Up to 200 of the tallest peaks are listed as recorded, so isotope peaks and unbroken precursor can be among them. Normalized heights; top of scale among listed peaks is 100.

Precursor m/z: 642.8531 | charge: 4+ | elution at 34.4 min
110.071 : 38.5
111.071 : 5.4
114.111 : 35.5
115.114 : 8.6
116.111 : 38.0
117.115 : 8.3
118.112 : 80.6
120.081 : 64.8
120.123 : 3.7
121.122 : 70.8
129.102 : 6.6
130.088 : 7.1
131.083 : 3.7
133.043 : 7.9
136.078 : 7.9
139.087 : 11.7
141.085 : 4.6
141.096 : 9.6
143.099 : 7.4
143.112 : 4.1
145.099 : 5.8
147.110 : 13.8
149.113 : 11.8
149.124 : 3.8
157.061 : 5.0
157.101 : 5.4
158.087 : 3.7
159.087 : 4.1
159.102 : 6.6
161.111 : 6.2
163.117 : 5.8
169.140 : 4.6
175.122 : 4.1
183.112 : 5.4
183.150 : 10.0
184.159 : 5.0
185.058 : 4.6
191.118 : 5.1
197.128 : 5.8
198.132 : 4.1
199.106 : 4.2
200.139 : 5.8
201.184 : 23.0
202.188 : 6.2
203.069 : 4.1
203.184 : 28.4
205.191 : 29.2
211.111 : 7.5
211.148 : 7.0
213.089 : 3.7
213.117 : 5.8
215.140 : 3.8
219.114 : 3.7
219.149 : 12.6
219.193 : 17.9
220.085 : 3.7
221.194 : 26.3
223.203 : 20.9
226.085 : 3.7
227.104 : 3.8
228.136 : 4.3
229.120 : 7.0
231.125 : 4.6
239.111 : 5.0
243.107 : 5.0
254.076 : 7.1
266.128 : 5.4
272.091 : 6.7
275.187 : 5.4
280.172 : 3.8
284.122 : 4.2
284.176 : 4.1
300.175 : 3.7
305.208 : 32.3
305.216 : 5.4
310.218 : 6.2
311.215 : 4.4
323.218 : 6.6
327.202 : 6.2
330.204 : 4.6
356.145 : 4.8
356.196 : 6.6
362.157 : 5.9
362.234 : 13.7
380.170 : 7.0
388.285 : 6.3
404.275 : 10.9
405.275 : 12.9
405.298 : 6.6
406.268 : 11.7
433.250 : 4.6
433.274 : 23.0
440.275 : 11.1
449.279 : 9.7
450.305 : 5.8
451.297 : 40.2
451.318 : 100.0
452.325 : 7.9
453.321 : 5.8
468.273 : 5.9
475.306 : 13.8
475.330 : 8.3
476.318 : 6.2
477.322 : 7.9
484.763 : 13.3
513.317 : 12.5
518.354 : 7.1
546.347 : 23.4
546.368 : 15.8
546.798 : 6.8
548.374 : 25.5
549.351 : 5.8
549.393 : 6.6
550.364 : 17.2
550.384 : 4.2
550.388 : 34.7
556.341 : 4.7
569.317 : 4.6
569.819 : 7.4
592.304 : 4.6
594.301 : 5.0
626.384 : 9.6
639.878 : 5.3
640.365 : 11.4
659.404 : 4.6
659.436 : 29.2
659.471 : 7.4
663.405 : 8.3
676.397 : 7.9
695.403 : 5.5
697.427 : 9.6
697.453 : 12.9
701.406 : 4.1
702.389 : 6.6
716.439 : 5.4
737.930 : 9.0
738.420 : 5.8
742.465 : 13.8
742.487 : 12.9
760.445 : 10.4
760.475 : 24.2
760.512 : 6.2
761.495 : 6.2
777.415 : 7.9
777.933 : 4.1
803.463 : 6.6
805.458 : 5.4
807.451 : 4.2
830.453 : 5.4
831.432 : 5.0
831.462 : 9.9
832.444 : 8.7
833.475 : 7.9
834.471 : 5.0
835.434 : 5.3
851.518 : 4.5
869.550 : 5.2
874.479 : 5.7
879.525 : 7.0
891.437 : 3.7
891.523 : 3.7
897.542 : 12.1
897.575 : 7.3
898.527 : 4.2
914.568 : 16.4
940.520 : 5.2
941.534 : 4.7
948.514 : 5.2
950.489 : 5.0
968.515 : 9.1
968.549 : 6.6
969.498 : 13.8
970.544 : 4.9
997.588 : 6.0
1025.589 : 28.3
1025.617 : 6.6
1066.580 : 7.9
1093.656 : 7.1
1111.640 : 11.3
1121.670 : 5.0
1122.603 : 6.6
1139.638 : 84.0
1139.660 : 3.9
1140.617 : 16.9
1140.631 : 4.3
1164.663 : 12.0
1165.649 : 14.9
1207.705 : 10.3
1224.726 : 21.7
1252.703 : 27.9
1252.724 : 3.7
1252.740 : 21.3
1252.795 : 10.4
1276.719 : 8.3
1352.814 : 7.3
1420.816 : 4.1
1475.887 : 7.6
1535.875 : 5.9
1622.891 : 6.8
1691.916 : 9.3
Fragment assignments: 451.32: y1, 550.39: y2, 697.45: y3, 362.23: b1, 433.27: b2, 546.35: b3, 659.44: b4, 760.48: b5, 897.54: b6, 449.28: b6^2, 1025.62: b7, 1139.64: b8, 1252.74: b9, 676.40: b10^2, 742.49: b5-H2O, 879.53: b6-H2O, 440.28: b6-H2O^2, 1122.60: b8-NH3, 1420.82: b11-H2O, 1535.88: b12-H2O, 405.28: a2, 518.35: a3, 869.55: a6, 1224.73: a9, 327.20: internal NIV, 380.17: internal HQN, 110.07: imm H, 133.04: imm C(cam), 114.11: reporter, 115.11: reporter, 116.11: reporter, 117.12: reporter, 118.11: reporter, 121.12: reporter, 452.33: y1 13C
Best match: (+304.21)-GALITHQNIVSDC(+57.02)SAFVK(+304.21), very high, 99%
Elemental formula: C99[13C]14H186N30[15N]2O33S; Cleavages seen: 13 of 17; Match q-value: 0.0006; Protein match: Long-chain-fatty-acid--CoA ligase (ACSL1, A0ABI7X0R7); Protein's organism: Felis catus; Neutral mass: 2567.383 Da; Residues whose order the peaks leave open: S11-A15

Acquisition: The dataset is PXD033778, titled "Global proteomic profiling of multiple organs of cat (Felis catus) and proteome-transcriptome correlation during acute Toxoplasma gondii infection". Source species: Felis catus. The sample: time: 7 days post-infection. Digestion enzyme: trypsin. The peptides were measured on TripleTOF 5600.